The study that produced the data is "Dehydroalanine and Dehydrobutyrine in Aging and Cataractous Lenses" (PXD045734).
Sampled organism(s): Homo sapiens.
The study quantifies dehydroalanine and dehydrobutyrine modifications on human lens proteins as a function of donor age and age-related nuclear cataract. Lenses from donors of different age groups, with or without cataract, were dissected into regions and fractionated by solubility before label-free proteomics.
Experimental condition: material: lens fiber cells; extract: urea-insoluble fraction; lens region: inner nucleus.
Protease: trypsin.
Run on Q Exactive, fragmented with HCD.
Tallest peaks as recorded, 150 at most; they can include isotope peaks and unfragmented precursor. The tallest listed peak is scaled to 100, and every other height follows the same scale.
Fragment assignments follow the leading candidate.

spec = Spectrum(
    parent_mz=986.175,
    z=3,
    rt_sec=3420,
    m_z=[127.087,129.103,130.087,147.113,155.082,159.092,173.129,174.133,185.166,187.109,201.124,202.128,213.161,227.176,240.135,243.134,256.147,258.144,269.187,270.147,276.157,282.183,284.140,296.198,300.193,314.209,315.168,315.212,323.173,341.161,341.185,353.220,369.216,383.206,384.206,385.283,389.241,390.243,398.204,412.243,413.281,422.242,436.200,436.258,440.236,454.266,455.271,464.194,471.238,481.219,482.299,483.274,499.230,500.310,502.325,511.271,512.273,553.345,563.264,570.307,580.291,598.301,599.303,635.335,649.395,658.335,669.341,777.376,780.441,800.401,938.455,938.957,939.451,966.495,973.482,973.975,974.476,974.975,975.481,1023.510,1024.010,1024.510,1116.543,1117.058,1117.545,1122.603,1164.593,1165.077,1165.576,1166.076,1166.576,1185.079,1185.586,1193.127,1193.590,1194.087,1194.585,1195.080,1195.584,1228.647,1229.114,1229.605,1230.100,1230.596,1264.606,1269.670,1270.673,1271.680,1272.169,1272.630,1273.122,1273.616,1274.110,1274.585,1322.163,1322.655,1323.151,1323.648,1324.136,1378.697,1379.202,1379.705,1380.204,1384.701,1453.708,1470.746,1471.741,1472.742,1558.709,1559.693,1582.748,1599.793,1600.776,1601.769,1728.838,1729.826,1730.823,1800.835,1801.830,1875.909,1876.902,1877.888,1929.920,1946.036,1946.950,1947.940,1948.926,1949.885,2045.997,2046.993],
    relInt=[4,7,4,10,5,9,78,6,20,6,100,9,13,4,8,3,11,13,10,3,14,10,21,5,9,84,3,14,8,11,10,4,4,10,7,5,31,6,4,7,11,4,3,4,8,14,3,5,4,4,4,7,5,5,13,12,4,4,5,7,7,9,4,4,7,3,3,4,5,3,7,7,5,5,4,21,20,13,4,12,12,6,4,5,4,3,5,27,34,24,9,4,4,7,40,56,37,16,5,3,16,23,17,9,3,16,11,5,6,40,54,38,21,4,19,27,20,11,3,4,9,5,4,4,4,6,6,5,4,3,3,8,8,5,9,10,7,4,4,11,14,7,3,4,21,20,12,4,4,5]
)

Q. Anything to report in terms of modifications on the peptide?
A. Yes, it bears deamidation on N16.

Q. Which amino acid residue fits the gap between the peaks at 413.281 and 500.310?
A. The separation is 87.029, consistent with serine (S) at residue mass 87.032.

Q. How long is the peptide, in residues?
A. Length: 26 residues.

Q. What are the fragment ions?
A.
- 127.087: int. GP-CO
- 129.103: y1-H2O
- 130.087: y1-NH3
- 147.113: y1
- 155.082: int. GP
- 159.092: W immonium
- 173.129: a2
- 174.133: a2 isotope
- 185.166: int. IV-CO
- 187.109: int. VS
- 201.124: b2
- 202.128: b2 isotope
- 213.161: int. IV
- 227.176: int. II
- 243.134: int. LE
- 256.147: int. PW-CO
- 258.144: y2-H2O
- 276.157: y2
- 282.183: int. IVS-H2O
- 284.140: int. PW
- 296.198: b3-H2O
- 300.193: int. IVS
- 314.209: b3
- 315.168: int. VSAG
- 315.212: b3 isotope
- 341.161: int. GPW
- 385.283: a4
- 389.241: y3
- 390.243: y3 isotope
- 413.281: b4
- 482.299: b5-H2O
- 500.310: b5
- 502.325: y4
- 635.335: y10^2+
- 649.395: y5
- 780.441: y6
- 800.401: y13^2+
- 938.455: y15^2+
- 938.957: y15^2+ isotope
- 939.451: y15^2+ 2nd isotope
- 966.495: y8
- 973.975: y16^2+
- 974.476: y16^2+ isotope
- 974.975: y16^2+ 2nd isotope
- 975.481: y16^2+ 3rd isotope
- 1023.510: y17^2+
- 1024.010: y17^2+ isotope
- 1024.510: y17^2+ 2nd isotope
- 1116.543: y18^2+
- 1122.603: y9
- 1165.077: y19^2+
- 1165.576: y19^2+ isotope
- 1166.076: y19^2+ 2nd isotope
- 1166.576: y19^2+ 3rd isotope
- 1185.079: y20-NH3^2+
- 1185.586: y20-NH3^2+ isotope
- 1193.590: y20^2+
- 1194.087: y20^2+ isotope
- 1194.585: y20^2+ 2nd isotope
- 1195.080: y20^2+ 3rd isotope
- 1229.114: y21^2+
- 1229.605: y21^2+ isotope
- 1230.100: y21^2+ 2nd isotope
- 1230.596: y21^2+ 3rd isotope
- 1269.670: y10
- 1270.673: y10 isotope
- 1271.680: y10 2nd isotope
- 1272.630: y22^2+
- 1273.122: y22^2+ isotope
- 1273.616: y22^2+ 2nd isotope
- 1274.110: y22^2+ 3rd isotope
- 1322.163: y23^2+
- 1322.655: y23^2+ isotope
- 1323.151: y23^2+ 2nd isotope
- 1323.648: y23^2+ 3rd isotope
- 1378.697: y24^2+
- 1379.202: y24^2+ isotope
- 1379.705: y24^2+ 2nd isotope
- 1380.204: y24^2+ 3rd isotope
- 1384.701: y11
- 1453.708: y12-H2O
- 1471.741: y12
- 1472.742: y12 isotope
- 1599.793: y13
- 1728.838: y14
- 1729.826: y14 isotope
- 1730.823: y14 2nd isotope
- 1875.909: y15
- 1876.902: y15 isotope
- 1929.920: y16-NH3
- 1946.950: y16
- 1947.940: y16 isotope
- 2045.997: y17
- 2046.993: y17 isotope

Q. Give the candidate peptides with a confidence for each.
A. SIIVSAGPWVAFEQSN(deam)FRGEMFILEK [98%]

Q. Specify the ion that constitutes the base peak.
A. The ion observed at m/z 201.124 is b2. It represents the first 2 residues (SI), charge 1+.

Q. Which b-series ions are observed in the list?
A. b2, b3, b4 and b5.